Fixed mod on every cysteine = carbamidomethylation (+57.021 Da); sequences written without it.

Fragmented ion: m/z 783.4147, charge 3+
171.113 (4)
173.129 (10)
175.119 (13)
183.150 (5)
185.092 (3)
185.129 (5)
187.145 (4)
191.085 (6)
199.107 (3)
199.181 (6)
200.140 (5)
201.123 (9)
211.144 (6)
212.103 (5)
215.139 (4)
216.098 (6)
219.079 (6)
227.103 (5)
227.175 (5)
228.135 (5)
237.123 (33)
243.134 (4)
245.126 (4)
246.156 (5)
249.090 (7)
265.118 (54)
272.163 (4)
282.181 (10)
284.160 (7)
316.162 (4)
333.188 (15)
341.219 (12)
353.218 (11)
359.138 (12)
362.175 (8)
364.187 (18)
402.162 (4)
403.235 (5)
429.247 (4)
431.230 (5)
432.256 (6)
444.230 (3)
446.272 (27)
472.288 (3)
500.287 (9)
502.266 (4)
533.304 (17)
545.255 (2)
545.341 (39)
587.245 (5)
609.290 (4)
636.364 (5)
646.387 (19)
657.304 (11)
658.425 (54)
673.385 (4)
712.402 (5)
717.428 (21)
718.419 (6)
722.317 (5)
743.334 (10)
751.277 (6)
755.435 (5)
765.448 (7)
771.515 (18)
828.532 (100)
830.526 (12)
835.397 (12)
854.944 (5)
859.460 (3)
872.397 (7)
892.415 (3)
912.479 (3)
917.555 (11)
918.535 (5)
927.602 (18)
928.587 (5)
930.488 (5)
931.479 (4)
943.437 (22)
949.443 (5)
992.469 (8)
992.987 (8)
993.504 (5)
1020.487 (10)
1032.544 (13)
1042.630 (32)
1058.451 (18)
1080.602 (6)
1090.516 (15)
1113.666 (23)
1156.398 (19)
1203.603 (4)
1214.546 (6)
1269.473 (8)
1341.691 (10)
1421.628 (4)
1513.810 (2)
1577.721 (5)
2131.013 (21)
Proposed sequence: TYVPNM[Oxidation]IGGASQADVGILVISAR - near certain, 99%
Theoretical neutral mass: 2347.2206 Da
Error: +0.7 ppm
Matched intensity: 53%
Source protein: Elongation factor 1-alpha (SMACR_03426, A0A8S8ZCE2)
Species: Sordaria macrospora
Neutral mass: 2347.222 Da
Order not shown by the fragments: T1-Y2, P4-M6, S11-Q12
Marked peaks: 171.11 is internal IG, 173.13 is internal IS-CO, 175.12 is y1+, 199.18 is internal IL-CO, 201.12 is internal IS, 212.10 is internal PN, 216.10 is internal SQ, 227.18 is internal IL, 228.14 is internal IGG, 237.12 is a2+, 246.16 is y2+, 265.12 is b2+, 272.16 is internal ISA, 316.16 is y3-NH3+, 333.19 is y3+, 359.14 is internal PNM[Oxidation], 364.19 is b3+, 402.16 is internal SQAD, 429.25 is y4-NH3+, 446.27 is y4+, 545.34 is y5+, 658.43 is y6+, 722.32 is b6+, 771.52 is y7+, 828.53 is y8+, 835.40 is b7+, 892.42 is b8+, 927.60 is y9+, 949.44 is b9+, 1020.49 is b10+, 1042.63 is y10+, 1113.67 is y11+, 1421.63 is b14+, 1577.72 is b16+

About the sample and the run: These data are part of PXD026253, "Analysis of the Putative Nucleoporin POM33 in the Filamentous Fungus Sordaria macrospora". The material is from Sordaria macrospora. Experimental condition: material: mycelium; medium: biomalt maize medium (BMM), liquid; time: 3 days growth; extract: anti-TagRFP-T pulldown, in-gel tryptic digest. Proteins were proteolysed with trypsin. The mass spectrometer was Q Exactive HF. Where isotope peaks gave a fragment's charge, it was converted to its singly charged m/z.